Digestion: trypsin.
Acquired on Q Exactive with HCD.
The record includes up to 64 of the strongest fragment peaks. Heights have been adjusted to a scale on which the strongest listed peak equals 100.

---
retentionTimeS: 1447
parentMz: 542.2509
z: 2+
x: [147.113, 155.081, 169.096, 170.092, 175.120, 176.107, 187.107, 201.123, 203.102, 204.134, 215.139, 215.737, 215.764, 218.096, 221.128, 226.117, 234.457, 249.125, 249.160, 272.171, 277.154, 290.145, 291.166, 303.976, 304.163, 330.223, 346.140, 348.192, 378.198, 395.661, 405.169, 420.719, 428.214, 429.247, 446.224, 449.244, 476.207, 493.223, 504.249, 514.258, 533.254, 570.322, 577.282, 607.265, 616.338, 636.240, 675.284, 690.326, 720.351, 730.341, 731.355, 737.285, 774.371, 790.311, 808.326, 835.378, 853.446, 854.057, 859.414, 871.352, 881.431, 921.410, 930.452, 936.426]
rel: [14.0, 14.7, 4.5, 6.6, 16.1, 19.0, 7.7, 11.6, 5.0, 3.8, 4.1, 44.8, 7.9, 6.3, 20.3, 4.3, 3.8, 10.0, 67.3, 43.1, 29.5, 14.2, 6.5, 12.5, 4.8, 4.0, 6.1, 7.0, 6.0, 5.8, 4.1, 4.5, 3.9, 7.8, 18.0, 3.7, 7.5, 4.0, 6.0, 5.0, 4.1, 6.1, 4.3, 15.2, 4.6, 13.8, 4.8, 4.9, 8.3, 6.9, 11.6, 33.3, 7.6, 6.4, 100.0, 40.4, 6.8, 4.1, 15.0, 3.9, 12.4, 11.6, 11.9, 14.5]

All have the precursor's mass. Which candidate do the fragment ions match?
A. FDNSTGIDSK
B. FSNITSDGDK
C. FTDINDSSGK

Candidate C: FTDINDSSGK. b and y ions with a match: 2 for A, 2 for B and 10 for C.

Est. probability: 99%
Ion assignments: 147.113 -> y1, 204.134 -> y2, 291.166 -> y3, 378.198 -> y4, 493.223 -> y5, 607.265 -> y6, 720.351 -> y7, 835.378 -> y8, 936.426 -> y9, 249.125 -> b2, 187.107 -> y2-NH3, 346.140 -> b3-H2O, 221.128 -> a2